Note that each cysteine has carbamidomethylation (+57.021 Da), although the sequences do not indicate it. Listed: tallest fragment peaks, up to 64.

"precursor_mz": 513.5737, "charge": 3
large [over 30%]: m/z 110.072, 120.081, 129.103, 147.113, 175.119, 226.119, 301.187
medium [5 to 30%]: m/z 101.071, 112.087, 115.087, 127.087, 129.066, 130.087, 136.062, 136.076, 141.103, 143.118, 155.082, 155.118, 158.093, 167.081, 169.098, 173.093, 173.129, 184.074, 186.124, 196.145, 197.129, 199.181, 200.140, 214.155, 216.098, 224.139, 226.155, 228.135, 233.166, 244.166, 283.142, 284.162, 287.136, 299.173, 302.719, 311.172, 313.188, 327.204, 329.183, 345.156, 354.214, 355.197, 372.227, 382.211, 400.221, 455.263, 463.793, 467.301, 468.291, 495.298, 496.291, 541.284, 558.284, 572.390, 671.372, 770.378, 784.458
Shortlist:
1. NVS[+79.9663]FQLPSSQSHK 0.70
2. KHDSWETGSTFSR with an M+1 precursor 0.05
3. anything else 0.25
More than one sequence is compatible with the scan.
Interpreted peaks (first sequence): 147.11 [y1]; 770.38 [y7]; 129.10 [y1-18]; 130.09 [y1-17]; 283.14 [b3-98]; 186.12 [a2]; 101.07 [imm(Q)]; 110.07 [imm(H)]; 120.08 [imm(F)]

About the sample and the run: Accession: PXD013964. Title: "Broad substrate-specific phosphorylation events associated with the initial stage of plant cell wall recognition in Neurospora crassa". The sample is from Neurospora crassa. Sample details: strain: FGSC 2489; genotype: wild type; medium: Vogel's salts, pre-grown on 2% sucrose; treatment: D-xylose; dose: 2 mM; time: 2 minute; extract: IMAC phosphopeptide enrichment. The digestion used trypsin. Which instrument? Q Exactive.